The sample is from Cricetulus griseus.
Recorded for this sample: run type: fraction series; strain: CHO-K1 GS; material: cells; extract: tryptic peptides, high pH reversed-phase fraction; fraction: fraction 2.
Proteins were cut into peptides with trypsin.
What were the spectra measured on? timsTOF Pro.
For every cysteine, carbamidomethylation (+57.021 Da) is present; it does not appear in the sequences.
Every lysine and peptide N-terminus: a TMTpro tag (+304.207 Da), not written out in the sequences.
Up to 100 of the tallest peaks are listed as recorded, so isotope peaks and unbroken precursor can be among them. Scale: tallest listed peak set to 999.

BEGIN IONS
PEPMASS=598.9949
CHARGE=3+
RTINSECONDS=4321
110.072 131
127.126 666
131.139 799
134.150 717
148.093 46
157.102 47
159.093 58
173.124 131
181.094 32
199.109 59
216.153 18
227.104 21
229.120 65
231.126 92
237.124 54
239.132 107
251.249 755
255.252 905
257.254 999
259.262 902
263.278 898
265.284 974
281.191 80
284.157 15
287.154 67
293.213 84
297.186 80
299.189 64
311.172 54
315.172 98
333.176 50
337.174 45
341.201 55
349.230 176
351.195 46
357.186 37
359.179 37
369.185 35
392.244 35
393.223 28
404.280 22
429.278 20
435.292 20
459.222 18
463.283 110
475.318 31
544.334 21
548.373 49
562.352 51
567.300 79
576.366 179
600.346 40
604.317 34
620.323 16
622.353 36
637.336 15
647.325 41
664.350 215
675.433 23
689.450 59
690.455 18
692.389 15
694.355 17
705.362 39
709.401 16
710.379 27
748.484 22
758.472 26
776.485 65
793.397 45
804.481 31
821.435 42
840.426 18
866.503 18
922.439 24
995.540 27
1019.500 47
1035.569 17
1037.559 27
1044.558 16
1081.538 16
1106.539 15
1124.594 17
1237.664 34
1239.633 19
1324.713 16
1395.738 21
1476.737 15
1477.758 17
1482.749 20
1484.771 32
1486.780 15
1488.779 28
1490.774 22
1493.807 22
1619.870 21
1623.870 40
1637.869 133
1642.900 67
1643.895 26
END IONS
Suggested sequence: SALLSPEEPPASHR
Reliability: 0.90
Modifications: only the fixed ones | Chemical formula: C72[13C]7H128N20[15N]2O25 | Calculated mass: 1793.9597 Da | Mass error: +1.8 ppm | Intensity explained: 29% | Bonds covered: 9 of 13 | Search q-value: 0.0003 | Precursor neutral mass: 1793.963 Da | Order not shown by the fragments: P10-R14
Matched peaks:
131.14 tag reporter
134.15 tag reporter
127.13 tag reporter
664.35 y6
576.37 b3
110.07 imm H
463.28 b2
567.30 y5
776.49 b5
689.45 b4
548.37 a3
1019.50 y9
793.40 y7
647.33 y6-NH3
392.24 b1
758.47 b5-H2O
922.44 y8
748.48 a5
435.29 a2
690.46 b4 13C
284.16 y5^2
1106.54 y10